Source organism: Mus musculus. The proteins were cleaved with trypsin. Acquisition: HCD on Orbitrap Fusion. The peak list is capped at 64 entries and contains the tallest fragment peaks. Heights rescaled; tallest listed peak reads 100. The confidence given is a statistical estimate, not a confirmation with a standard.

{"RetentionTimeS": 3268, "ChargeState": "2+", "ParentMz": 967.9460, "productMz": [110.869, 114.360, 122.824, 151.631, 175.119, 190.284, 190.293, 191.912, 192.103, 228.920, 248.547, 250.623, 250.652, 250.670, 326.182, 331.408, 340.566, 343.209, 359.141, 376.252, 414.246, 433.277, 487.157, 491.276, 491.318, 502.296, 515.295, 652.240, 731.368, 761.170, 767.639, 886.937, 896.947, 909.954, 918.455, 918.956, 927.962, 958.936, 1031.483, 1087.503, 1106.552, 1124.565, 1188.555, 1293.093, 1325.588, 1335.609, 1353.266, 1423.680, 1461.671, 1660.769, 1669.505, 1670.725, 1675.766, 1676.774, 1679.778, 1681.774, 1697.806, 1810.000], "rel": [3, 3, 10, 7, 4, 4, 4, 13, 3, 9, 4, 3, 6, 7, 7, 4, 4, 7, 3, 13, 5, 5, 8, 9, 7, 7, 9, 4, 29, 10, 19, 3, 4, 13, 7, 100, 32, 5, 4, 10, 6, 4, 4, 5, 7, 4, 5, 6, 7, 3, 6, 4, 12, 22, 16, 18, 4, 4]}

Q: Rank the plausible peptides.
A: (tmtpro)-AGS(ph)FTGPSDSETAPAR
ID confidence: 99%

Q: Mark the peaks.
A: y1 175.12; y3 343.21; y4 414.25; y5 515.30; y7 731.37; y11 1087.50; y12 1188.56; y13 1335.61; b1 376.25; b2 433.28; y3-NH3 326.18; y15-H3PO4 1461.67; b3-H3PO4 502.30; b9-H3PO4 1106.55; b12-H3PO4 1423.68; parent-H3PO4^2+ 918.96; parent-H2O^2+ 958.94